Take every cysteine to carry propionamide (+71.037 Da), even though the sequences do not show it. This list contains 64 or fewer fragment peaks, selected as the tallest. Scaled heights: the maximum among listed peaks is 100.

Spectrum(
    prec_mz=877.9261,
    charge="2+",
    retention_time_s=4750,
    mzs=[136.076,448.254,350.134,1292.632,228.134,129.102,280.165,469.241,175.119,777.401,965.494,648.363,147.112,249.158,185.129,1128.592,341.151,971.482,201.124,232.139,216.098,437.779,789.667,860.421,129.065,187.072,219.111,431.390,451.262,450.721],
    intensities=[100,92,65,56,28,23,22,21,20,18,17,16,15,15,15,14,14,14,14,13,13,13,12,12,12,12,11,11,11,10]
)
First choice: ADYISDEALESLPGFK [90%]
Modifications: none
Formula: C79H119N17O28
Theoretical neutral mass: 1753.8410 Da
Mass error: -1.9 ppm
Explained intensity: 58%
Protein match: Glycerophosphocholine choline phosphodiesterase ENPP6 (ENPP6, F1N5C8)
Location: 36-51
Measured neutral mass: 1753.838 Da
Stretches of unproven order: A1-D2, S5-E10, S11-L12, P13-F15
Annotation:
y1-H2O+: 129.102
imm(Y): 136.076
y1+: 147.112
internal AL: 185.129
b2+: 187.072
internal IS: 201.124
b3+: 350.134
y4+: 448.254
y6+: 648.363
y12+: 1292.632

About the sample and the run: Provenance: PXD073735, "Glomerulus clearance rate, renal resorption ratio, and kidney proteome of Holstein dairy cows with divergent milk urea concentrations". In terms of species, the sample is from Bos taurus. enzyme=trypsin. The peptides were measured on Q Exactive HF.